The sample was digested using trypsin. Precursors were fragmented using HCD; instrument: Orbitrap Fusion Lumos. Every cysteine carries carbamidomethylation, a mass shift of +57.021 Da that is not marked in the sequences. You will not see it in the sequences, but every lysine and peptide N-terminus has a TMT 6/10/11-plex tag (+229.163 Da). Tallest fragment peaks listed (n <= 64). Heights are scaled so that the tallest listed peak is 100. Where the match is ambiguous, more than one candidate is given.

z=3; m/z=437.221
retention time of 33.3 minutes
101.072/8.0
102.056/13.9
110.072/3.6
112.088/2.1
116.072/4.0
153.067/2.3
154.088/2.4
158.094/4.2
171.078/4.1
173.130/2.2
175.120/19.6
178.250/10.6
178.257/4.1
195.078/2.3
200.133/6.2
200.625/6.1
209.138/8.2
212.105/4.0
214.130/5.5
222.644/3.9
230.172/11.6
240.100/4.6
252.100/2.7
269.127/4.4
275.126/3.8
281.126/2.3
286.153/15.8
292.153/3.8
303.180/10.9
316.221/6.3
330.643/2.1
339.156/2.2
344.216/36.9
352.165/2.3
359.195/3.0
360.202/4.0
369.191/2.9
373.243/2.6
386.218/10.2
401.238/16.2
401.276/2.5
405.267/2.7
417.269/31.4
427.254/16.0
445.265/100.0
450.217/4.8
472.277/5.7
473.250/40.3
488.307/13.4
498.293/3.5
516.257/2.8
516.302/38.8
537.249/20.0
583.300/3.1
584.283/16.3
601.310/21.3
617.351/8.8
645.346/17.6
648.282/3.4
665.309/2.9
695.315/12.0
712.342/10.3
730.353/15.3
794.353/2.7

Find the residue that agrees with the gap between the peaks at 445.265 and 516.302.
Gap of 71.037 observed, consistent with residue mass 71.037 for alanine (A).

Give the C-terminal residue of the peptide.
Arginine [R].

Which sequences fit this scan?
NTAEQSM(ox)QR [secure]

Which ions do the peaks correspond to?
445.265	b2
473.250	y4-CH4SO
516.302	b3
344.216	b1
417.269	a2
601.310	y5-CH4SO
537.249	y4
175.120	y1
645.346	b4
427.254	b2-H2O
286.153	y2-NH3
730.353	y6-CH4SO
102.056	imm(E)
488.307	a3
230.172	whole tag
303.180	y2
386.218	y3-CH4SO
617.351	a4
101.072	imm(Q)
316.221	a1
450.217	y3
269.127	y4²⁺
158.094	y1-NH3
498.293	b3-H2O
648.282	y5-NH3
665.309	y5
794.353	y6
112.088	imm(R-NH3)